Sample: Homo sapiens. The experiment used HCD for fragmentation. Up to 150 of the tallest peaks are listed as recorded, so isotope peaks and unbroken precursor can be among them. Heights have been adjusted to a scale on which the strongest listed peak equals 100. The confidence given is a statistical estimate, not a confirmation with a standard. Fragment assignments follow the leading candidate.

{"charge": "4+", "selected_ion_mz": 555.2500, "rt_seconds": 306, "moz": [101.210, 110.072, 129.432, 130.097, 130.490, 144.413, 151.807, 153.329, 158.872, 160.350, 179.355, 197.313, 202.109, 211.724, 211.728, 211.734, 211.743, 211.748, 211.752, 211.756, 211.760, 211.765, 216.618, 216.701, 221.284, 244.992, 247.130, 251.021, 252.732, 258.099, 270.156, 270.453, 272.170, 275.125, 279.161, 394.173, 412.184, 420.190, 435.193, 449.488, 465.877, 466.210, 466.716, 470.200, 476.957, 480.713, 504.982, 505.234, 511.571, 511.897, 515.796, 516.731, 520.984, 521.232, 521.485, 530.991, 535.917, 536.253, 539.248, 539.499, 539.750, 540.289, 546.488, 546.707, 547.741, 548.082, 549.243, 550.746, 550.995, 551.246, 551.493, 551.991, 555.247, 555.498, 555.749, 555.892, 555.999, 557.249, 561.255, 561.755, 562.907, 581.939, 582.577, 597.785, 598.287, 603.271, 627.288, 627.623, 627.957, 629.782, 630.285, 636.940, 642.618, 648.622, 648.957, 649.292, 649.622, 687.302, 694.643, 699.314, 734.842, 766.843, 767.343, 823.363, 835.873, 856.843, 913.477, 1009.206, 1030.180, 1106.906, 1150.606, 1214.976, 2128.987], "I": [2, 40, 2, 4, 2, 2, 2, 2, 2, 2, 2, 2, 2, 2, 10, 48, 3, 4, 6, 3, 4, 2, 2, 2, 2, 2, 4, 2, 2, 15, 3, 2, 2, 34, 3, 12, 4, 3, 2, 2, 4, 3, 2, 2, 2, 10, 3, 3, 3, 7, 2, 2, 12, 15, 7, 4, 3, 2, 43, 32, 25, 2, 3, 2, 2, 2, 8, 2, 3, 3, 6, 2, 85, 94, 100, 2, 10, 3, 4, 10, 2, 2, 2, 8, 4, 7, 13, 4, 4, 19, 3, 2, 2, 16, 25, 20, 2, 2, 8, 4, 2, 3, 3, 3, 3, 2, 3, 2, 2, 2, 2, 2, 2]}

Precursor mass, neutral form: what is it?
2216.971 Da, i.e. (m/z − 1.00728) × 4.

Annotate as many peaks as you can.
mz,ion
561.255,y9++
629.782,y10++ +H
420.190,y10+++
465.877,y11+++ +H
766.843,y12++ +H
511.571,y12+++
557.249,y13+++ +H
648.622,y15+++ +HH
520.984,y16++++ +H
275.125,b2+ +HH
412.184,b3+ +H
549.243,b4+ +H
823.363,b6+ +HH
480.713,b7++ +H
642.618,b15+++
394.173,b3-H2O+
247.130,a2+
550.746,parent-H2O++++
550.995,parent-NH3++++
555.247,parent++++
110.072,imm. H
466.210,y11+++ M+1
521.232,y16++++ M+1
521.485,y16++++ M+2
551.246,parent-NH3++++ M+1
551.493,parent-NH3++++ M+2
555.498,parent++++ M+1
555.749,parent++++ M+2
555.999,parent++++ M+3
630.285,y10++ M+1
648.957,y15+++ M+1
649.292,y15+++ M+2
649.622,y15+++ M+3
767.343,y12++ M+1

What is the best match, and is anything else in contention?
HHHHHHHHHHRHSSSHH
Confidence in the match: high